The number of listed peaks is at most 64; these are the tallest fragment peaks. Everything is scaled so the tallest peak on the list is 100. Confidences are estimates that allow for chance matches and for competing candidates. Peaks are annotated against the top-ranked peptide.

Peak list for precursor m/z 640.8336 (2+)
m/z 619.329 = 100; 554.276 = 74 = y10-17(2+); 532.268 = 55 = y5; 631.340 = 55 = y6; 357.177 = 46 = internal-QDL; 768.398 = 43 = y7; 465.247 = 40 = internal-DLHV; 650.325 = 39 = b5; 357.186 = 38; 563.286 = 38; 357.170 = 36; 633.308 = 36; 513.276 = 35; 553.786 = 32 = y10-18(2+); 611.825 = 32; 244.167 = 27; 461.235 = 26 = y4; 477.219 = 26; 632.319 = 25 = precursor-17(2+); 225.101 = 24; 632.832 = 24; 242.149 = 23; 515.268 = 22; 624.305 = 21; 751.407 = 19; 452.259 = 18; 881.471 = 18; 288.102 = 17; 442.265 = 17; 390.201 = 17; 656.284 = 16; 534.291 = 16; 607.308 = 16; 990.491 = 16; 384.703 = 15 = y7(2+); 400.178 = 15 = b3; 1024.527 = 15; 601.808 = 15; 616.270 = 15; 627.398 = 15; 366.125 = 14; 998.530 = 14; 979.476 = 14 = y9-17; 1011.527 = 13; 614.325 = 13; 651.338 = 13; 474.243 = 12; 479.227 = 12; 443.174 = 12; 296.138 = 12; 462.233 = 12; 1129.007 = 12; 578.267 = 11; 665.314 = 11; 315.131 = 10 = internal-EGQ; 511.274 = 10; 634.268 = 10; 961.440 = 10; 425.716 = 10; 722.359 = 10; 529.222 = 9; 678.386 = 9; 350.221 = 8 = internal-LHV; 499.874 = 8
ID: [Carbamyl]-LQDLHVAEGQK - 75%; else something else - 25%

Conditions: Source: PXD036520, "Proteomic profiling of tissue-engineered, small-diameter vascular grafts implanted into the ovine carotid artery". Species of origin: Ovis aries. Proteomic profiling of biodegradable small-diameter tissue-engineered vascular grafts explanted from the sheep carotid artery after long-term implantation, to find molecular signatures of graft remodelling or failure. Grafts are compared with intact contralateral carotid arteries from the same animals. The proteins were cleaved with trypsin. Instrument used: timsTOF Pro.